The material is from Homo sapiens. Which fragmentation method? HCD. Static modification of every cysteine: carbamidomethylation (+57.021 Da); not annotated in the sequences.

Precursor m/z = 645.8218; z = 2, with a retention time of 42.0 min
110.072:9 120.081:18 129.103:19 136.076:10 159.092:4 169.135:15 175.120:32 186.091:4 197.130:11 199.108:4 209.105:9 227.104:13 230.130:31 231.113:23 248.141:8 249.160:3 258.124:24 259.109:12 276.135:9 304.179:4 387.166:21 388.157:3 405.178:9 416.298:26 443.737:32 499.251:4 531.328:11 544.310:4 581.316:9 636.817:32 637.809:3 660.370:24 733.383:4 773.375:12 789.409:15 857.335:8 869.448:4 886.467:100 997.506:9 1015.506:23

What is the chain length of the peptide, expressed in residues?
Residues: 10.

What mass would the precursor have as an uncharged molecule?
The m/z less the proton mass (1.00728), all multiplied by 2, is 1289.629 Da.

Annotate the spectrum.
175.120 -> y1 +R, 416.298 -> y3 +IK, 531.328 -> y4 +D, 660.370 -> y5 +E, 789.409 -> y6 +E, 886.467 -> y7 +P, 443.737 -> y7²⁺, 1015.506 -> y8 +E, 276.135 -> b2 +QF, 405.178 -> b3 +E, 869.448 -> y7-NH3, 997.506 -> y8-H2O, 499.251 -> y8-H2O²⁺, 258.124 -> b2-H2O, 259.109 -> b2-NH3, 387.166 -> b3-H2O, 388.157 -> b3-NH3, 857.335 -> b7-H2O, 248.141 -> a2, 636.817 -> parent-H2O²⁺, 199.108 -> internal EP-CO, 227.104 -> internal EP, 120.081 -> imm(F)

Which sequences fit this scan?
QFEPEEDIKR (confidence 99%)